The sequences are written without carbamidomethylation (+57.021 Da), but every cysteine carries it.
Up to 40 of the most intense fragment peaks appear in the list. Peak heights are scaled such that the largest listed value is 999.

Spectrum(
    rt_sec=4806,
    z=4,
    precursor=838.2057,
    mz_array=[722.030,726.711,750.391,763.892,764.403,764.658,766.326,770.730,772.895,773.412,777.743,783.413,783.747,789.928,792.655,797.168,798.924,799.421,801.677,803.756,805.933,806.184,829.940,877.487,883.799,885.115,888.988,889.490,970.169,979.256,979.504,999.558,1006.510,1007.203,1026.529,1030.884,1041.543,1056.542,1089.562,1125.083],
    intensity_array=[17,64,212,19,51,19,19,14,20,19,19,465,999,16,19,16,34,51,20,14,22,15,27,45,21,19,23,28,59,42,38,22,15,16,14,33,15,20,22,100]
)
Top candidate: no confident match

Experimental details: The analysed material came from Chlamydomonas reinhardtii. Native lysate fractionated on BioSep SEC-s-4000; fractions crosslinked with 0.5 mM DSSO for 1 h, ultrafiltered, reduced/alkylated, digested with trypsin or chymotrypsin, C18 desalted; Orbitrap Fusion Lumos, 135 min data-dependent MS2 (CID) and MS3 (HCD) crosslink method. Recorded for this sample: run type: fraction series; strain: UTEX 90; material: whole-cell native extract; treatment: DSSO crosslinking (0.5 mM, 1 hour); extract: size exclusion chromatography fraction of native extract; fraction: SEC fraction 14. Cleaved with chymotrypsin. For these measurements the instrument was Orbitrap Fusion Lumos and fragmentation was done by CID.